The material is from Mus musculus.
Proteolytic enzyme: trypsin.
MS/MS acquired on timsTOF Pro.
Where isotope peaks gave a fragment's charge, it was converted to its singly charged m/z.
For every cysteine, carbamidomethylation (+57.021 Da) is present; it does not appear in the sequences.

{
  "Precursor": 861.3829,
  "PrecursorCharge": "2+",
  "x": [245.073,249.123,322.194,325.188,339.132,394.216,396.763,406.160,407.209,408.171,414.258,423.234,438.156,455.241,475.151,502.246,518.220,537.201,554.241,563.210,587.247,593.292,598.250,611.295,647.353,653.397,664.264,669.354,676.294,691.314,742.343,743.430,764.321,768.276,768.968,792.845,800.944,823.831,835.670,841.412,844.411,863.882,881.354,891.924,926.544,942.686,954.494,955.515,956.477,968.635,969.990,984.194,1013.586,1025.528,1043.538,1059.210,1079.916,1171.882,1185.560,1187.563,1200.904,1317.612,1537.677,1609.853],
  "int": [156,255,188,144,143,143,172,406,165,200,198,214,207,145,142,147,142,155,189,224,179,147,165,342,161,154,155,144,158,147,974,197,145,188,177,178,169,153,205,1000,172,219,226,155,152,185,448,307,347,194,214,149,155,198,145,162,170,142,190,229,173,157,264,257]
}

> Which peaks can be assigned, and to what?
a2 249.123
b3 406.160
y3 423.234
b4 537.201
y10^2+ 593.292
y5 611.295
y6 742.343
b6 768.276
y7 841.412
b7 881.354
y8 954.494
y9 1025.528
y10 1185.560

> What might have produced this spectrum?
FEEMCALVMGMFTR [99%]